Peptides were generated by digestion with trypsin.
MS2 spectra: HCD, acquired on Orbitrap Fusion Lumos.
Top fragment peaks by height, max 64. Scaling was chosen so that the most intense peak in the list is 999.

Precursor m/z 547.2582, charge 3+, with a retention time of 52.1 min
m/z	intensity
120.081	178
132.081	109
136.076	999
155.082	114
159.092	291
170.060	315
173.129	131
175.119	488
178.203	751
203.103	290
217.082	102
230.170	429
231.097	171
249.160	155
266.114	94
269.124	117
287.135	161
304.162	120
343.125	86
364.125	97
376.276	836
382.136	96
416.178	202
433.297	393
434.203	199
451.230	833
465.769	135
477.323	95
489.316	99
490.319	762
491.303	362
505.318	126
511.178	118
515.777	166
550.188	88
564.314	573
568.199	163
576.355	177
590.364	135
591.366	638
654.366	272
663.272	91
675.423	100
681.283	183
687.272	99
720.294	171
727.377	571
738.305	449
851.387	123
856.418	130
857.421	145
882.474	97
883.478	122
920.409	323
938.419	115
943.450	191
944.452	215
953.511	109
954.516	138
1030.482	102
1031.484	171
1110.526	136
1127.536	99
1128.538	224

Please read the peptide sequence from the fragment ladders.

The precursor is at m/z 547.2582, its charge is 3+, and its neutral mass is 1638.753 Da.

Series: y; read from: C-terminus; start: water plus a proton (19.018):
y1 175.119: +156.101 = R
y2 304.162: +129.043 = E
y3 451.230: +147.068 = F
y4 564.314: +113.084 = L/I
y5 727.377: +163.063 = Y
y6 856.418: +129.041 = E
y7 943.450: +87.032 = S
y8 1030.482: +87.032 = S
y9 1127.536: +97.054 = P
Between the last y ion and the whole peptide (MH+): 512.22 = a gap, left open

Start at 1.007 (a proton) and follow the b series from the N-terminus:
b2 231.097: +230.090 = perhaps E + T, or M + V (order unknown)
b4 416.178: +185.081 = perhaps A + N, or G + Q (order unknown)

b 416.178 plus y 1127.536 differs from the neutral mass plus two protons by 97.05 = P

What the steps support is {230.090}{185.081}PPSSEYLFER; they leave the rest open. I and L are not distinguished.

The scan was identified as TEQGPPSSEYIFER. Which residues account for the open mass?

TE weighs 230.090, for the gap of 230.090.
QG weighs 185.080, for the gap of 185.081.
The peptide's calculated mass is 1638.753 Da.

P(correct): 99%
Fragment ions: imm. Y 136.076 | y3 451.230 | y4 564.314 | y5 727.377 | y1 175.119 | a2 203.103 | y7+i 944.452 | b4 416.178 | y3-NH3 434.203 | y7 943.450 | imm. F 120.081 | b2 231.097 | y2-NH3 287.135 | y6 856.418 | y2 304.162 | y8 1030.482 | y9 1127.536